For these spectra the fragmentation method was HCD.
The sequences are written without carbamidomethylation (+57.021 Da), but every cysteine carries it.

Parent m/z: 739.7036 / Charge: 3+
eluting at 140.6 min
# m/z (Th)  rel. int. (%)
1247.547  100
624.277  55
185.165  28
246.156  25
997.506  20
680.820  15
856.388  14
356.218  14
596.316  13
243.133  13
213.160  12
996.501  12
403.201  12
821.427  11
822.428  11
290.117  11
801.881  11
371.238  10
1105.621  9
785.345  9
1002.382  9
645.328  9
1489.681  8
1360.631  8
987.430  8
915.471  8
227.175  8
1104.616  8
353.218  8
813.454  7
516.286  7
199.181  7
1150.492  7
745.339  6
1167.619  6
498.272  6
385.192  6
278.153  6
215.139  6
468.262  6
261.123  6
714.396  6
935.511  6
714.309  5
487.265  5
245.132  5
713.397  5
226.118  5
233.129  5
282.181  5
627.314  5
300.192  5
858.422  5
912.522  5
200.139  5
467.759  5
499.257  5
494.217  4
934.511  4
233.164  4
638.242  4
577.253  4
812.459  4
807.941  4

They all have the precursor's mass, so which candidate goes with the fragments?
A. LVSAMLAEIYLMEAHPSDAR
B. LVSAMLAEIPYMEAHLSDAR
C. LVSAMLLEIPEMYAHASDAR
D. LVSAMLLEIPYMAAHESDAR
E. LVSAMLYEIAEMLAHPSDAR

LVSAMLLEIPYMAAHESDAR, candidate D. Counting the matched b and y ions gives 5 for A, 5 for B, 12 for C, 18 for D and 7 for E.

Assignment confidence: secure, 99%
Peak annotations: 246.156 y2, 577.253 y5, 714.309 y6, 785.345 y7, 856.388 y8, 987.430 y9, 494.217 y9++, 1150.492 y10, 1247.547 y11, 624.277 y11++, 1360.631 y12, 680.820 y12++, 1489.681 y13, 745.339 y13++, 801.881 y14++, 858.422 y15++, 213.160 b2, 300.192 b3, 282.181 b3-H2O, 353.218 b4-H2O, 185.165 a2, 199.181 internal LL-CO, 215.139 internal LE-CO, 227.175 internal LL, 233.129 internal PY-CO, 243.133 internal LE, 245.132 internal ML, 261.123 internal PY, 290.117 internal SAM, 356.218 internal LLE, 403.201 internal SAML